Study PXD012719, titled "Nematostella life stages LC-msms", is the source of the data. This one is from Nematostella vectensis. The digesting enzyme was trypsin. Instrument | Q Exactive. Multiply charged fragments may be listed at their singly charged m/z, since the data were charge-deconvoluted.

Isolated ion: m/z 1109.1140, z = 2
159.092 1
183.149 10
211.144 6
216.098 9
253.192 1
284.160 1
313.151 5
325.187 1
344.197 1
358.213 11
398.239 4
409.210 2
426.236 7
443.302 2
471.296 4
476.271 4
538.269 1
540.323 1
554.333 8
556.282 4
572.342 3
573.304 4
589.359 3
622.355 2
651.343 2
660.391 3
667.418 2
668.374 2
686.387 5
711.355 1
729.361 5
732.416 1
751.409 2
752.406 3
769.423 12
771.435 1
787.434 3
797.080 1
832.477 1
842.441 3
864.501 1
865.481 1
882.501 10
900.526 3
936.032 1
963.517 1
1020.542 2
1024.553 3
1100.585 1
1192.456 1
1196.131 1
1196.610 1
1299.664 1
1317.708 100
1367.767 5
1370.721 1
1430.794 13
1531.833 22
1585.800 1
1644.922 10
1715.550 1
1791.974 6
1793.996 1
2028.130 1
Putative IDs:
- TNPIFLTLPISGMTAALSLEK	0.99
PTMs: none
Elemental formula: C101H169N23O30S
Theoretical neutral mass: 2216.2126 Da
Mass error: +0.4 ppm
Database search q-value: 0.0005
Protein: 15-oxoprostaglandin 13-reductase (NEMVEDRAFT_v1g82630, A7RIK0)
Residues: 121-141
Species: Nematostella vectensis
Neutral mass: 2216.213 Da
Ion assignments: 183.149 [int. PI-CO], 211.144 [int. PI], 216.098 [b2], 313.151 [b3], 325.187 [int. NPI], 358.213 [int. PIF], 398.239 [a4], 409.210 [b4-NH3], 426.236 [b4], 471.296 [int. PIFL], 476.271 [y4], 556.282 [b5-NH3], 572.342 [int. PIFLT], 573.304 [b5], 589.359 [y5], 660.391 [y6], 668.374 [b6-H2O], 686.387 [b6], 769.423 [b7-H2O], 787.434 [b7], 832.477 [y8], 882.501 [b8-H2O], 900.526 [b8], 963.517 [y9], 1020.542 [y10], 1317.708 [y13], 1430.794 [y14], 1531.833 [y15], 1644.922 [y16], 1791.974 [y17]